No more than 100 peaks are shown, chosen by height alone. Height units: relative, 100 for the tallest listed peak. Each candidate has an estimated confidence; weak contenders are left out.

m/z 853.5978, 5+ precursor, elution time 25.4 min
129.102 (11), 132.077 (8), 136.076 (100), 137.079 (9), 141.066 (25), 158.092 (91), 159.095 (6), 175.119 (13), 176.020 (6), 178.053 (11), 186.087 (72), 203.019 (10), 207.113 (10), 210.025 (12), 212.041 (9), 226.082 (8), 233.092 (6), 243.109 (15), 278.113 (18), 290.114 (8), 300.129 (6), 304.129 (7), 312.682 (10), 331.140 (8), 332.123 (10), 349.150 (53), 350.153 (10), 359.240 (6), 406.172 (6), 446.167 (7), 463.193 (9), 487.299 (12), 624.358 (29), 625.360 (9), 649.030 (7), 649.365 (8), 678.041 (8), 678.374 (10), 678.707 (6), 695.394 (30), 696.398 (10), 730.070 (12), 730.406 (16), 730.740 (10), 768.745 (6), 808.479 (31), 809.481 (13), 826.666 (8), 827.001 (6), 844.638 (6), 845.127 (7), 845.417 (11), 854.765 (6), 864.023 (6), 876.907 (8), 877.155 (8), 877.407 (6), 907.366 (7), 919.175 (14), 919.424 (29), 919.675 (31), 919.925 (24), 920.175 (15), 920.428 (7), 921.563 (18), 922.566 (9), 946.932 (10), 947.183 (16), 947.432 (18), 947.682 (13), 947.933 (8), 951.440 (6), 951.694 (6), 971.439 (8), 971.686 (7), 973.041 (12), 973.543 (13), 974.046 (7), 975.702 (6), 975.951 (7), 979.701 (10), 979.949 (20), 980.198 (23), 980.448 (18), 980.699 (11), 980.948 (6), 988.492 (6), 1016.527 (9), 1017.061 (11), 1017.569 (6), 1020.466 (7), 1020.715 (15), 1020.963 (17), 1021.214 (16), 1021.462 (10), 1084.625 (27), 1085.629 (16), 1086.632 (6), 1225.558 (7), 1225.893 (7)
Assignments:
  175.119 y1 +R
  359.240 y3 +LA
  487.299 y4 +Q
  624.358 y5 +H
  312.682 y5++
  695.394 y6 +A
  808.479 y7 +L
  921.563 y8 +I
  1084.625 y9 +Y
  973.041 y17++
  649.030 y17+++
  678.041 y18+++ +S
  730.070 y20+++ +GV
  186.087 b2 +NA
  349.150 b3 +Y
  463.193 b4 +N
  331.140 b3-H2O
  332.123 b3-NH3
  446.167 b4-NH3
  158.092 a2
  243.109 int NQ
  278.113 int YN
  300.129 int NQG
  406.172 int YNQ
  136.076 Y immonium
  137.079 Y immonium M+1
  159.095 a2 M+1
  350.153 b3 M+1
  625.360 y5 M+1
  649.365 y17+++ M+1
  678.374 y18+++ M+1
  678.707 y18+++ M+2
  696.398 y6 M+1
  730.406 y20+++ M+1
  730.740 y20+++ M+2
  809.481 y7 M+1
  922.566 y8 M+1
  973.543 y17++ M+1
  974.046 y17++ M+2
  1085.629 y9 M+1
  1086.632 y9 M+2
Peptide call: NAYNQGLEC[Carbamidomethyl]DHGDEEGGDDGVSPKDVGHNIYILAHQLAR
Est. probability: 99%
Molecular formula: C179H271N55O65S | Calculated monoisotopic mass: 4262.9312 Da | Cleavages seen: 14 of 38 | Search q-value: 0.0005

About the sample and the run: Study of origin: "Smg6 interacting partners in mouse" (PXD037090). Biological source: Mus musculus. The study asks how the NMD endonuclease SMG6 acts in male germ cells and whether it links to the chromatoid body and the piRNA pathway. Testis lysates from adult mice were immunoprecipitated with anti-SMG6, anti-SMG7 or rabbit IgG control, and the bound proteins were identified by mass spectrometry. The sample: material: testis lysate; treatment: immunoprecipitation with anti-SMG7. The protease used was trypsin. For these measurements the instrument was LTQ Orbitrap Elite and fragmentation was done by HCD.